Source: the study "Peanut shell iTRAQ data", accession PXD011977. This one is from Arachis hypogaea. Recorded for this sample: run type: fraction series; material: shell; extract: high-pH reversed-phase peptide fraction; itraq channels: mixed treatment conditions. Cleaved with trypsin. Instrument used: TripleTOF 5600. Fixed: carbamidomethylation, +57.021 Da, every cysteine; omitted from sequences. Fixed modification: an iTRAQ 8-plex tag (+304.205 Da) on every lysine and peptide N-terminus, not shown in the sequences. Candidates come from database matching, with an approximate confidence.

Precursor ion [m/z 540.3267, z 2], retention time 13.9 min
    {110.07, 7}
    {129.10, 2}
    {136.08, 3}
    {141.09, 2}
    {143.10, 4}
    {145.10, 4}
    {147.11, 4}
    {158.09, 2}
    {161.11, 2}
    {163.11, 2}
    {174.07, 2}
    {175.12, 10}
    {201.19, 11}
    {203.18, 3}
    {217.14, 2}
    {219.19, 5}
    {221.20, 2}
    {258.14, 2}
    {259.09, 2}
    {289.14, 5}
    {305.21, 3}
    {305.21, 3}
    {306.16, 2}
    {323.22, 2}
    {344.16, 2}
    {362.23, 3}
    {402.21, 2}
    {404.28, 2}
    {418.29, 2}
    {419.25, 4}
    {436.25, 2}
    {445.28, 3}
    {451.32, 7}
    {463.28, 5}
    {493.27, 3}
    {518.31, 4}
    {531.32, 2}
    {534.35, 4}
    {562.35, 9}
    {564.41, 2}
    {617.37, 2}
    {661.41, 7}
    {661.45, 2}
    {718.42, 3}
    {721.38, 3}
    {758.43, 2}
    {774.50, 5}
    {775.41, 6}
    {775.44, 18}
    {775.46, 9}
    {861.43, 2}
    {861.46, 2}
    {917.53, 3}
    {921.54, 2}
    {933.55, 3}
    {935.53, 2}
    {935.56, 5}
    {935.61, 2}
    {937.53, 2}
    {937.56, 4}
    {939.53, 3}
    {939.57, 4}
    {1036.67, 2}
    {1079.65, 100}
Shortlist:
- GTVVLMR (very high, 99%)
PTMs: only the fixed ones
Elemental formula: C40[13C]7H86N13[15N]O12S
Calculated monoisotopic mass: 1078.6476 Da
Intensity explained: 52%
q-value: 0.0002
Order not fixed by the main ion series: none
Peak identities:
175.12	y_1
306.16	y_2
419.25	y_3
518.31	y_4
617.37	y_5
718.42	y_6
362.23	b_1
463.28	b_2
562.35	b_3
661.41	b_4
774.50	b_5
158.09	y_1-NH3
289.14	y_2-NH3
402.21	y_3-NH3
534.35	a_3
531.32	precursor-H2O++
1079.65	precursor
305.21	whole tag